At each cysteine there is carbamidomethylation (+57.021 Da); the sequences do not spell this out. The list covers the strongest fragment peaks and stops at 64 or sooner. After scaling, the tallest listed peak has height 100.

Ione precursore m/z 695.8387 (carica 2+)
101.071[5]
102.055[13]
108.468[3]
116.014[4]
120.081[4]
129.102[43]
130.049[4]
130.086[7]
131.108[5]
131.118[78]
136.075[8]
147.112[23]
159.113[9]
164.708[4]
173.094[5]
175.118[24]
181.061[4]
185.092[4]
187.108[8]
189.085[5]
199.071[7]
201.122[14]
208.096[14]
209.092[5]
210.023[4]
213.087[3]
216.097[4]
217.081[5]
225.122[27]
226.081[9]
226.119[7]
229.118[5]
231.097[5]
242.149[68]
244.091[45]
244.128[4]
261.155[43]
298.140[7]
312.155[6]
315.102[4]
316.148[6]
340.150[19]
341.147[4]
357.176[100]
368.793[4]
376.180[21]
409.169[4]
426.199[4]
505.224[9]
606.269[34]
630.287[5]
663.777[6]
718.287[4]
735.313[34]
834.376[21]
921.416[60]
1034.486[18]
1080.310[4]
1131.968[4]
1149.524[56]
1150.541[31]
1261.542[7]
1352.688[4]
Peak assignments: 147.11 [y1] | 261.16 [y2] | 376.18 [y3] | 505.22 [y4] | 606.27 [y5] | 735.31 [y6] | 834.38 [y7] | 921.42 [y8] | 1034.49 [y9] | 1149.52 [y10] | 242.15 [b2] | 357.18 [b3] | 129.10 [y1-H2O] | 130.09 [y1-NH3] | 244.13 [y2-NH3] | 718.29 [y6-NH3] | 630.29 [y11-H2O^2+] | 225.12 [b2-NH3] | 340.15 [b3-NH3] | 159.11 [int(SV-CO)] | 187.11 [int(SV)] | 201.12 [int(IS)] | 213.09 [int(ET-H2O)] | 216.10 [int(QD-CO)] | 229.12 [int(DI)] | 231.10 [int(ET)] | 244.09 [int(QD)] | 298.14 [int(DIS-H2O)] | 316.15 [int(DIS)] | 101.07 [immonium Q] | 102.06 [immonium E]
Plausible peptides:
* IQDISVETEDNK, confident
Modified residues: none
Formula: C57H95N15O25
Monoisotopic mass: 1389.6624 Da
Precursor error: +0.4 ppm
Intensity explained: 71%
Observed mass: 1389.663 Da
Residues whose order the peaks leave open: I1-Q2

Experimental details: The sample was obtained from Homo sapiens. Peptide fragmentation: HCD.